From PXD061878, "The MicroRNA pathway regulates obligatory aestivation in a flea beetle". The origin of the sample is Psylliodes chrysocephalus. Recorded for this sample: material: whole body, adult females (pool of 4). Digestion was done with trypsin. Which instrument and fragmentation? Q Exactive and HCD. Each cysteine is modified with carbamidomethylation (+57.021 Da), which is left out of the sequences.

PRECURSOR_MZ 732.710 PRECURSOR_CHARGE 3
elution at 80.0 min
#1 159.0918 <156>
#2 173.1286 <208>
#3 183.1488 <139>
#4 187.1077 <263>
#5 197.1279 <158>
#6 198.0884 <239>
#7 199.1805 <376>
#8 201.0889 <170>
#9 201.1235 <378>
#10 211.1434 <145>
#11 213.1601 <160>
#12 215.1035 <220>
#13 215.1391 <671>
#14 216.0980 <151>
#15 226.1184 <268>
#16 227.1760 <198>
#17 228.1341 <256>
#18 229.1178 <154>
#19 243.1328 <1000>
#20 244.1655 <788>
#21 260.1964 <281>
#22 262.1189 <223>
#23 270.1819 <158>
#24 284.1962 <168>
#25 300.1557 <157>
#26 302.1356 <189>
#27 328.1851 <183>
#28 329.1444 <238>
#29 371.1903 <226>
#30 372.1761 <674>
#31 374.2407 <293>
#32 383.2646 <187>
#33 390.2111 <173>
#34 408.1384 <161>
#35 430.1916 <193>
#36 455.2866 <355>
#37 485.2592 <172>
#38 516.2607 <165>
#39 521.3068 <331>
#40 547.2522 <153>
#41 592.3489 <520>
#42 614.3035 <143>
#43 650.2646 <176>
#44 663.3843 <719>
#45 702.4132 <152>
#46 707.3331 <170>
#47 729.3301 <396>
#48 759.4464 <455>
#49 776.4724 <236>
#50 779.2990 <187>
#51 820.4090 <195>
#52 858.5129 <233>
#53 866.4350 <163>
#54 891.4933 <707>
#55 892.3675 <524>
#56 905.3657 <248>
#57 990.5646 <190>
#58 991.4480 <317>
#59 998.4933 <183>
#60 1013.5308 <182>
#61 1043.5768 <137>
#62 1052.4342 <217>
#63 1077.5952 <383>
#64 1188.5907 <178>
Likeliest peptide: LEEIEDYVQSVDIAAFNKI (confident)
Mods: none
Elemental formula: C99H154N22O34
Calculated mass: 2195.0998 Da
Intensity explained: 60%
Backbone bonds with an ion: 15 of 18
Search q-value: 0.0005
Neutral mass: 2195.108 Da
Order not fixed by the main ion series: L1-E2, Y7-V8, K18-I19
Marked peaks:
243.1328,b2
663.3843,y6
891.4933,y8
372.1761,b3
215.1391,a2
592.3489,y5
759.4464,y7-NH3
729.3301,b6
1077.5952,y10
201.1235,internal DI-CO
521.3068,y4
991.4480,b8
374.2407,y3
260.1964,y2
187.1077,internal SV
228.1341,internal VQ
198.0884,internal QS-H2O
776.4724,y7
371.1903,internal DIAA
262.1189,internal FN
215.1035,internal VD
430.1916,internal QSVD
990.5646,y9
302.1356,internal SVD
328.1851,internal VDI
390.2111,internal FNK
485.2592,b4
408.1384,internal EDY
300.1557,internal DIA
229.1178,internal DI
216.0980,internal QS
614.3035,b5